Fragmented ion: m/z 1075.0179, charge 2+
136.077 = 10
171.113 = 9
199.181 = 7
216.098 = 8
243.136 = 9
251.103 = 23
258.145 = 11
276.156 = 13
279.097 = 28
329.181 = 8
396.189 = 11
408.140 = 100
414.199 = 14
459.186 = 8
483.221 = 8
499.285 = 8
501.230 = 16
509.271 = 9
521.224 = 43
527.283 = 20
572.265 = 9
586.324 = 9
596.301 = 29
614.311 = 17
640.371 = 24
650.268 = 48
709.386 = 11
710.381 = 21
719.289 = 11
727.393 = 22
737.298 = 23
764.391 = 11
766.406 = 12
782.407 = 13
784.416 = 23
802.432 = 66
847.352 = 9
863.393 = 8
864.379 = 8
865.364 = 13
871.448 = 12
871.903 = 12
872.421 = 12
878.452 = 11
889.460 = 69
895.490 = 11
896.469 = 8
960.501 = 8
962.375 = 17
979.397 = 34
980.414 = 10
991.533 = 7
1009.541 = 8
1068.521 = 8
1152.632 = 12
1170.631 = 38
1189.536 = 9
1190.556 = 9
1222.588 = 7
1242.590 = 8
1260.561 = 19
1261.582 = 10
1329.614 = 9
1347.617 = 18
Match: DYEIESQNPLASPTNTLLGS
Posterior probability: 0.99
Modified residues: none | Molecular formula: C92H145N23O36 | Mass error: -0.5 ppm | Bond coverage: 11 of 19 | Measured neutral mass: 2148.021 Da | Cleavage: one end was not made by the enzyme | Order not fixed by the main ion series: D1-Y2, P9-L10, P13-L17, L18-S20
Annotated peaks: 136.077 [immonium Y], 171.113 [internal LG], 216.098 [internal SQ], 243.136 [internal EI], 251.103 [a2], 258.145 [y3-H2O], 276.156 [y3], 279.097 [b2], 329.181 [internal NTL], 408.140 [b3], 414.199 [internal PTNT], 459.186 [internal ESQN], 521.224 [b4], 527.283 [internal PTNTL], 586.324 [y6-H2O], 640.371 [internal PTNTLL], 650.268 [b5], 719.289 [b6-H2O], 737.298 [b6], 784.416 [y8-H2O], 802.432 [y8], 847.352 [b7-H2O], 865.364 [b7], 871.448 [y9-H2O], 872.421 [y9-NH3], 889.460 [y9], 960.501 [y10], 962.375 [b8-NH3], 979.397 [b8], 1152.632 [y12-H2O], 1170.631 [y12], 1189.536 [b10], 1260.561 [b11], 1329.614 [b12-H2O], 1347.617 [b12]

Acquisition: Taxon: Homo sapiens. The sample: strain: HEK293T; material: cell lysate immunoprecipitate; genotype: overexpression of tagged ZMYND8, ubiquitin and SPOP. Digested with trypsin. The peptides were measured on LTQ Orbitrap Elite. The software merged each recognised isotope cluster into one peak at charge 1.